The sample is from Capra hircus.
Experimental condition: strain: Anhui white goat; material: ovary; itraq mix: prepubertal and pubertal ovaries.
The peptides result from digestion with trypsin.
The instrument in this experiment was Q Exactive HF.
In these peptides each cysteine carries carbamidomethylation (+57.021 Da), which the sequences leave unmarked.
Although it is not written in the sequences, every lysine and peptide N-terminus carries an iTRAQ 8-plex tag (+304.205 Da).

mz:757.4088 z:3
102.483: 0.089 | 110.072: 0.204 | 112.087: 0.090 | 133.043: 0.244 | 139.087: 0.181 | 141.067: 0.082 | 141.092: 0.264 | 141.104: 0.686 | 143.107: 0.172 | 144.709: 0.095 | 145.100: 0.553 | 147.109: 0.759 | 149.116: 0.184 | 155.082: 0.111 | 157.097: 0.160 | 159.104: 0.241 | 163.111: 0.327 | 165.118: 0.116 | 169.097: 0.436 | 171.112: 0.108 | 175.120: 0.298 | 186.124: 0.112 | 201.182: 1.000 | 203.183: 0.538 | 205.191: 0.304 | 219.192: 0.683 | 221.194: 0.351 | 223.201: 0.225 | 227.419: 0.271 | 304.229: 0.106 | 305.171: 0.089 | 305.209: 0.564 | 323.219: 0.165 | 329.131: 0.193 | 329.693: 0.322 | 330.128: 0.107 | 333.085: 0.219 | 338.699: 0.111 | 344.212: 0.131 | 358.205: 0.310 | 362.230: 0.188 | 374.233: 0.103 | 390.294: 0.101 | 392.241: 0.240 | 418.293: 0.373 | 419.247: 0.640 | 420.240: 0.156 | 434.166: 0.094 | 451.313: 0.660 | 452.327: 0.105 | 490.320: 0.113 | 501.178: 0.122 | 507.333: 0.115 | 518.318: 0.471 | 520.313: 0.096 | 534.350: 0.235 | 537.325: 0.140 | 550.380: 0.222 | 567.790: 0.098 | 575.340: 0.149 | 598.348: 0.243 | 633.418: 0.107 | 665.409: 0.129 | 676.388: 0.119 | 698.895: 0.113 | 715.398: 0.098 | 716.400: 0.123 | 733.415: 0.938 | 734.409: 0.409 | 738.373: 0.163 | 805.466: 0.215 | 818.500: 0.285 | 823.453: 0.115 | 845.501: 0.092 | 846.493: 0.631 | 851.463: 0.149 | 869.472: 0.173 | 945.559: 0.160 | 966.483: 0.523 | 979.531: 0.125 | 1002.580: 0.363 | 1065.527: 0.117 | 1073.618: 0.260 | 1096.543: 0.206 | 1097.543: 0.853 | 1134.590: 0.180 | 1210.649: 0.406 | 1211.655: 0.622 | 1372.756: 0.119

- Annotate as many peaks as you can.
  133.043 Imm-C(cam), 305.209 whole tag, 451.313 y(1), 490.320 a(2), 518.318 b(2), 534.350 y(2)-CH4SO, 575.340 b(3), 598.348 y(2), 633.418 y(3)-CH4SO, 676.388 b(4), 715.398 b(5)-H2O, 733.415 b(5), 805.466 y(5)-CH4SO, 818.500 a(6), 846.493 b(6), 945.559 b(7), 1002.580 b(8), 1073.618 b(9)

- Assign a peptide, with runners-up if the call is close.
  NVGTGLVGAPACGDVM[Oxidation]K
Estimated probability: 99%

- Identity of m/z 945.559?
  The peak at m/z 945.559 is assigned to b(7), which represents the first 7 residues (NVGTGLV), charge 1+.

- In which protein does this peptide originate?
  Iron-sulfur cluster assembly enzyme ISCU (A0A8C2Y089), residues 58 to 74 (not unique: other genes encoding it, 2).

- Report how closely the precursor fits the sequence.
  By calculation the m/z is 757.4079, which means an error of +1.1 ppm.

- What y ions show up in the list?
  y1 and y2.